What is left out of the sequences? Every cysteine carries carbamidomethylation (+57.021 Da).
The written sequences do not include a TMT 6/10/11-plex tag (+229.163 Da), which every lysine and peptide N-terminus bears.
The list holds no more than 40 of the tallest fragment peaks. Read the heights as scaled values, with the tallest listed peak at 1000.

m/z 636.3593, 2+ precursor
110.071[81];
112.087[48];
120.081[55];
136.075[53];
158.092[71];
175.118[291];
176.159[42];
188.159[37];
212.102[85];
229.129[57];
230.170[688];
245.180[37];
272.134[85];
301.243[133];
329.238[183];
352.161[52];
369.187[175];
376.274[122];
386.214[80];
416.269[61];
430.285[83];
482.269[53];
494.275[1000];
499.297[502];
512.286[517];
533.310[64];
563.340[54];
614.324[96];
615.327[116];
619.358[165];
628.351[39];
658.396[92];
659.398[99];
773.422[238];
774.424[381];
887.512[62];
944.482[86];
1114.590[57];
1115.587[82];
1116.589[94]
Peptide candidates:
#1 VTIDDLPNR	secure
Elemental formula: C52[13C]4H95N14[15N]O18
Monoisotopic mass: 1270.7084 Da
Error: -3.4 ppm
Explained intensity: 45%
Bonds covered: 6 of 8
Protein match: Death-inducer obliterator 1 (Dido1, Q8C9B9)
Location: 1433-1441
Organism: Mus musculus
Precursor neutral mass: 1270.704 Da
Fragment annotation:
230.170  tag ion
499.297  y4
175.118  y1
773.422  b5
329.238  b1
369.187  y3-17
301.243  a1
614.324  y5
658.396  b4
272.134  y2-17
430.285  b2
386.214  y3
158.092  y1-17
482.269  y4-17
112.087  immonium R-17

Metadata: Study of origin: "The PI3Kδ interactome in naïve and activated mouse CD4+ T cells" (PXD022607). Organism: Mus musculus. The sample: material: CD4+ T cell blasts; extract: streptavidin affinity purification; mixed: p110δ-AviTag vs control pull-down, unstimulated vs TCR-stimulated. Enzymatic digestion was performed using trypsin. Acquisition: HCD on Q Exactive Plus.